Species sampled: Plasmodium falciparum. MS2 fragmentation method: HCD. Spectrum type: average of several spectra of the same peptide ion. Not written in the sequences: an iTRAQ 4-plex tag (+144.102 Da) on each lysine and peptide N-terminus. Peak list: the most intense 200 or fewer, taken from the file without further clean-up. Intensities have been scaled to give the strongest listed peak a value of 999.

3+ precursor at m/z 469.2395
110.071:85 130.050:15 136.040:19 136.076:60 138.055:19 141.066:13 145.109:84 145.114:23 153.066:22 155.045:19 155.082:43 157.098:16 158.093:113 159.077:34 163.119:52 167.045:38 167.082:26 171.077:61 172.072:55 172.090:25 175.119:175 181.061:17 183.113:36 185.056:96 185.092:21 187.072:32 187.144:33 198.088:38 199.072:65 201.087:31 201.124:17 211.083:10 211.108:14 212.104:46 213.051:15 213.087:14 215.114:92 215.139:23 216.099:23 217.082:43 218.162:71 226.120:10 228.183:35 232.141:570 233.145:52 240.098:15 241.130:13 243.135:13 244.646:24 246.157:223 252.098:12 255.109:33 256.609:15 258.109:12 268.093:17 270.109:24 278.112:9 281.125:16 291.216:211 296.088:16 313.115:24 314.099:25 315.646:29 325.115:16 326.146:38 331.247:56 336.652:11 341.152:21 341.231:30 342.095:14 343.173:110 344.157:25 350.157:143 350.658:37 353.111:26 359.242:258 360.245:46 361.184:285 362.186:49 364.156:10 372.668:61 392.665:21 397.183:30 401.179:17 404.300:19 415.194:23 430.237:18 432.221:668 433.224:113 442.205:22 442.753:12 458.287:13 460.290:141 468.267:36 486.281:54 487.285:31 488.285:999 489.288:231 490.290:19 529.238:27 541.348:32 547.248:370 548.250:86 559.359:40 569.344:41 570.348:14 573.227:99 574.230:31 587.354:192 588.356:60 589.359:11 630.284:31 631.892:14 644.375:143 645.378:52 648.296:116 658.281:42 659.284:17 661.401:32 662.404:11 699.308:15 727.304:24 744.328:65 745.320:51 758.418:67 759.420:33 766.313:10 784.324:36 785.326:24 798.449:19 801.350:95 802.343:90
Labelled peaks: 175.119 [y1], 232.141 [y2], 361.184 [y3], 432.221 [y4], 547.248 [y5], 648.296 [y6], 246.157 [b1], 359.242 [b2], 488.285 [b3], 587.354 [b4], 644.375 [b5], 758.418 [b6], 158.093 [y1-17], 215.114 [y2-17], 343.173 [y3-18], 344.157 [y3-17], 172.090 [y3-18^2], 415.194 [y4-17], 529.238 [y5-18], 630.284 [y6-18], 315.646 [y6-18^2], 744.328 [y7-18], 372.668 [y7-18^2], 801.350 [y8-18], 401.179 [y8-18^2], 341.231 [b2-18], 569.344 [b4-18], 218.162 [a1], 331.247 [a2], 460.290 [a3], 559.359 [a4], 157.098 [internal VG], 159.077 [internal DA-28], 172.072 [internal GN], 187.072 [internal DA], 198.088 [internal NT-18], 199.072 [internal TD-18], 201.087 [internal AE], 215.139 [internal IE-28], 216.099 [internal NT], 217.082 [internal TD], 240.098 [internal AEG-18], 243.135 [internal IE], 258.109 [internal AEG], 145.109 [whole tag], 233.145 [y2 M+1], 360.245 [b2 M+1], 362.186 [y3 M+1], 433.224 [y4 M+1], 489.288 [b3 M+1], 490.290 [b3 M+2], 548.250 [y5 M+1], 570.348 [b4-18 M+1], 588.356 [b4 M+1], 589.359 [b4 M+2], 645.378 [b5 M+1], 745.320 [y7-18 M+1], 759.420 [b6 M+1], 802.343 [y8-18 M+1]
Likeliest peptide: TIEVGNTDAEGR
Est. probability: 99%
Backbone bonds with an ion: 11 of 11 | Organism: Plasmodium falciparum | Order taken from the database: none